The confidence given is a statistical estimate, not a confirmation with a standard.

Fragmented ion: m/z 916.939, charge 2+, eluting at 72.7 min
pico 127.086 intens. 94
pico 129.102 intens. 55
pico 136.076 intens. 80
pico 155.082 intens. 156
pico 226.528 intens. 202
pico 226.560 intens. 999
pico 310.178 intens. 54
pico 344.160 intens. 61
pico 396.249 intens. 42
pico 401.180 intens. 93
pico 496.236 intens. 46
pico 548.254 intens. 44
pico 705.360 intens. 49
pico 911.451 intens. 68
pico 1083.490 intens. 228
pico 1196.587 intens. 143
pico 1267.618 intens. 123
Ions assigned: 310.18 [y2 +YK] | 496.24 [y4 +GE] | 911.45 [y8] | 1083.49 [y10 +GD] | 1196.59 [y11 +I] | 1267.62 [y12 +A] | 155.08 [b2 +GP] | 129.10 [y1-H2O] | 705.36 [y6-H2O] | 401.18 [b4-H2O] | 548.25 [b5-H2O] | 127.09 [a2] | 136.08 [Y immonium]
Peptide: GPYTFAIGDTSNLGEYK
Estimated probability: 0.90
Alternative assignments: none close
PTMs: none; Theoretical neutral mass: 1831.8628 Da; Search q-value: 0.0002

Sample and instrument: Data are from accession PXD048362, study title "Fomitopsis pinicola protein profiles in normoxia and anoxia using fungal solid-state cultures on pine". The sample was prepared from Fomitopsis pinicola. Enzymatic digestion was performed using trypsin. Source instrument: Orbitrap Exploris 480.